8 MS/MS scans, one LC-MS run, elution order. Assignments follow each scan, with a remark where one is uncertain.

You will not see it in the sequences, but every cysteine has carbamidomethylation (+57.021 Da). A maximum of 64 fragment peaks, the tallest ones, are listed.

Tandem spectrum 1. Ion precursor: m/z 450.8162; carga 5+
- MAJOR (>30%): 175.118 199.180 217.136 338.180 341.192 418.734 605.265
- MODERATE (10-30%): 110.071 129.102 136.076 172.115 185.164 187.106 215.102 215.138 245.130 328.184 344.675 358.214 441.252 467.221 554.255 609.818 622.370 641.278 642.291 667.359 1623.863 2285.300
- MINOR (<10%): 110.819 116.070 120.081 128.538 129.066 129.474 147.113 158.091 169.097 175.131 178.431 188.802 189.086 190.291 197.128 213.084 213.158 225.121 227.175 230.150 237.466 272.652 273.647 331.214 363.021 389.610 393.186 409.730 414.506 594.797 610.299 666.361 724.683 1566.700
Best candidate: MLLVTKAHHSSQEM[Oxidation]SSEYR
Chance of being right: 90%
Annotated peaks:
110.071,Imm-H
136.076,Imm-Y
158.091,y1-NH3+
175.118,y1+
217.136,a2+
245.130,b2+
338.180,y2+
358.214,b3+
467.221,y3+
554.255,y4+
641.278,y5+
667.359,b12++

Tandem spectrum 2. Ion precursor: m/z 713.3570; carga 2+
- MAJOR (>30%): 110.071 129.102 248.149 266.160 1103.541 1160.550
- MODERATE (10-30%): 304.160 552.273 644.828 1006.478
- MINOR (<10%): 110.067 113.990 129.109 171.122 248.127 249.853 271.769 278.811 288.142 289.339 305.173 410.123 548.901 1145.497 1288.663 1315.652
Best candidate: HKGPPVFTQ[Deamidated]EER
Chance of being right: 90%
Annotated peaks:
110.071,Imm-H
248.149,b2-H2O+
266.160,b2+
304.160,y2+
305.173,b3-H2O+
552.273,y9++
644.828,y11++
1006.478,y8+
1103.541,y9+
1160.550,y10+
1288.663,y11+

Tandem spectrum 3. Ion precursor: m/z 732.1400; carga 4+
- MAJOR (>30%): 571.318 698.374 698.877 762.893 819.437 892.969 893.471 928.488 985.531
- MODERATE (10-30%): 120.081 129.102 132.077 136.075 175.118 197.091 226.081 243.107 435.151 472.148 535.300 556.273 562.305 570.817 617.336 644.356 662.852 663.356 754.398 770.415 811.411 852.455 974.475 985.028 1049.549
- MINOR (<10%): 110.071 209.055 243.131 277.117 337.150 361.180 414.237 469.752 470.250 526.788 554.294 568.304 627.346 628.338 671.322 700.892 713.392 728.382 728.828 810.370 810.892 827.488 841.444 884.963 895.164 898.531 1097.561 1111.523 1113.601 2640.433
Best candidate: NQKKEAKELAFLEAARQQAAQPLGER selected as M+1
Chance of being right: 90%
Annotated peaks:
120.081,Imm-F
175.118,y1+
226.081,b2-NH3+
243.107,b2+
243.131,internal-EL
361.180,y3+
414.237,b7++
469.752,b8-H2O++
470.250,b8-NH3++
526.788,b9-NH3++
535.300,b9++
554.294,y5-NH3+
562.305,b10-NH3++
570.817,b10++
571.318,y5+
628.338,b5+
644.356,b11++
662.852,y12++
663.356,y12++ M+1
698.374,y13++
698.877,y13++ M+1
700.892,b12++
762.893,y14++
770.415,y7+
819.437,y15++
841.444,y8+
892.969,y16++
893.471,y16++ M+1
928.488,y17++
985.028,y18++
985.531,y18++ M+1
1049.549,y19++
1097.561,y10+
1113.601,b20++

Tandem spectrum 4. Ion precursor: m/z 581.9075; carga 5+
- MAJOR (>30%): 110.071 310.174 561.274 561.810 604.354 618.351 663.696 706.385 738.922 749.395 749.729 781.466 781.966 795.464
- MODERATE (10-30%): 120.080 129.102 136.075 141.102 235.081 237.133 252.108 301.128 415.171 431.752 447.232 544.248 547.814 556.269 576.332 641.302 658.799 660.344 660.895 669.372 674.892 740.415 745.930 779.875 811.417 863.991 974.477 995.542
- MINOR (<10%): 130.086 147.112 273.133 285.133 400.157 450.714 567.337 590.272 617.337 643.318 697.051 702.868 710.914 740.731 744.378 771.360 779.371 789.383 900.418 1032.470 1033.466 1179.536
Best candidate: VHRLAERPYIIAGLHFDQEVNHYK
Chance of being right: 99%
Annotated peaks:
110.071,Imm-H
120.080,Imm-F
129.102,y1-H2O+
130.086,y1-NH3+
136.075,Imm-Y
147.112,y1+
237.133,b2+
252.108,internal-NH
273.133,internal-HY-CO
285.133,internal-HF
301.128,internal-HY
310.174,y2+
400.157,internal-HFD
415.171,internal-NHY
431.752,b7++
447.232,y3+
450.714,y7-NH3++
544.248,y4-NH3+
561.274,y4+
561.810,b9++
576.332,b15+++
590.272,y9++
618.351,b10++
643.318,y5-NH3+
658.799,y10++
660.344,y5+
663.696,b17+++
674.892,b11++
738.922,b13++
749.395,b19+++
749.729,b19+++ M+1
779.371,y13++
779.875,y13++ M+1
789.383,y6+
795.464,b14++
863.991,b15++
900.418,y7-NH3+
1032.470,y8+
1033.466,y8+ M+1
1179.536,y9+

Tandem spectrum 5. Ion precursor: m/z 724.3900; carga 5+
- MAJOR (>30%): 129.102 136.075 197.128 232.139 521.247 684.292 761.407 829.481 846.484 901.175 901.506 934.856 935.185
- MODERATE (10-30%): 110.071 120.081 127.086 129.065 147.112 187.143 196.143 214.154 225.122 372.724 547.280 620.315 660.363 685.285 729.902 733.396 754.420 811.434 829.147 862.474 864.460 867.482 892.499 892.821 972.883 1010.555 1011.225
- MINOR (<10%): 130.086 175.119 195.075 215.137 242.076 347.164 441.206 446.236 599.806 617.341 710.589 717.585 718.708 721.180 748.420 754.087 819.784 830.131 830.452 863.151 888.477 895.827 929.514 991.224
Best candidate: QIDSGSNLTTDLIVQRIITNRLEYEARNQKK selected as M+1
Chance of being right: 55%
Annotated peaks:
129.102,y1-H2O+
130.086,y1-NH3+
136.075,Imm-Y
147.112,y1+
214.154,a2+
225.122,b2-NH3+
372.724,y6++
684.292,b7-H2O+
685.285,b7-NH3+
829.147,y20+++
829.481,y20+++ M+1
867.482,y21+++
901.175,y22+++
901.506,y22+++ M+1
929.514,y15-H2O++
934.856,y23+++
935.185,y23+++ M+1
1010.555,y25+++

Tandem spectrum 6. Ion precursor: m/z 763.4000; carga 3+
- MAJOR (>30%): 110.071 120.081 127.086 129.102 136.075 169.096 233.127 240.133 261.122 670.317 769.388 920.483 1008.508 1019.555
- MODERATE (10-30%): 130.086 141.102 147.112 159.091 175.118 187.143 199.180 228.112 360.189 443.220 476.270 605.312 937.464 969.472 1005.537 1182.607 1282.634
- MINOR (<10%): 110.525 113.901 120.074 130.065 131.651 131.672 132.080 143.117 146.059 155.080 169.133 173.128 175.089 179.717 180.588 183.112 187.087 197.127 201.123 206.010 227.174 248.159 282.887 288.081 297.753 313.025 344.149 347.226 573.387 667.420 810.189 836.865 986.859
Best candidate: [Acetyl]-WVDEVVPAAPYVTTLETLDK
Chance of being right: 90%
Annotated peaks:
129.102,y1-H2O+
130.086,y1-NH3+
136.075,Imm-Y
147.112,y1+
159.091,Imm-W
476.270,y4+
605.312,y5+
920.483,y8+
1019.555,y9+
1182.607,y10+

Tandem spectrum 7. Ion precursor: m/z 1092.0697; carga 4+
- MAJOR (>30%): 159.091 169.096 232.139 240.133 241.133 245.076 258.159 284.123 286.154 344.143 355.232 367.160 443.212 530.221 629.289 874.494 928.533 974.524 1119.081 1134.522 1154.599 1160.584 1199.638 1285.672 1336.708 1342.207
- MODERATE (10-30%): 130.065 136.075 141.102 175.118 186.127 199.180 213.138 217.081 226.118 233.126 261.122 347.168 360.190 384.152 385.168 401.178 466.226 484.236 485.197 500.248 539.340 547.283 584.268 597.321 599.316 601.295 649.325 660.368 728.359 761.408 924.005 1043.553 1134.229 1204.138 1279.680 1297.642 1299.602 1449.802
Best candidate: IIQFASGKEPQPGETVIYVAGAFDLFHIGHVDFLEKVHR
Chance of being right: 90%
Annotated peaks:
136.075,Imm-Y
175.118,y1+
199.180,a2+
284.123,internal-PGE
347.168,internal-QFA
355.232,b3+
385.168,internal-PGET
484.236,internal-PGETV
539.340,y4+
597.321,internal-PGETVI
660.368,b6+
924.005,y15++
928.533,y7+
974.524,b9+
1043.553,y8+
1119.081,y19++
1154.599,y20++
1199.638,b11+
1204.138,y21++
1279.680,y10+
1285.672,y22++
1336.708,y11+
1342.207,y23++
1449.802,y12+

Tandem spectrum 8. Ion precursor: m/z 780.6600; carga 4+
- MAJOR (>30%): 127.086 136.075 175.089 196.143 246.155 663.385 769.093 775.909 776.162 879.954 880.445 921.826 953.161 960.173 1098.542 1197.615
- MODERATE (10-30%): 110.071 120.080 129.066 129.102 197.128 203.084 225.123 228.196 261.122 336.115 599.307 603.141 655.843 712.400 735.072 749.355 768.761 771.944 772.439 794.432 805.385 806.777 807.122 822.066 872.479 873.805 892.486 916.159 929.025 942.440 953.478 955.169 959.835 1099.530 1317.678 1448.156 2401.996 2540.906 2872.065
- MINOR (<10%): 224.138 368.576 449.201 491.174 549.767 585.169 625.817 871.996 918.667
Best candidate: QIDSGSN[Deamidated]LTTDLIVQRIITNRLEYEAR
Chance of being right: 20%
Other candidates: QIDSGSNLTTDLIVQRIITN[Deamidated]RLEYEAR (prob. 20%); QIDSGSNLTTDLIVQ[Deamidated]RIITNRLEYEAR (prob. 10%)
Same sequence; the site is what is uncertain.
Annotated peaks for the first candidate:
136.075,Imm-Y
224.138,b2-H2O+
225.123,b2-NH3+
246.155,y2+
261.122,y4-NH3++
735.072,y18+++
768.761,y19+++
776.162,precursor-H2O++++
871.996,y14-H2O++
872.479,y14-NH3++
873.805,y22+++
921.826,y24+++
929.025,y15-NH3++
960.173,y25+++

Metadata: The analysed material came from Homo sapiens. Proteolysis: trypsin. The experiment used HCD for fragmentation.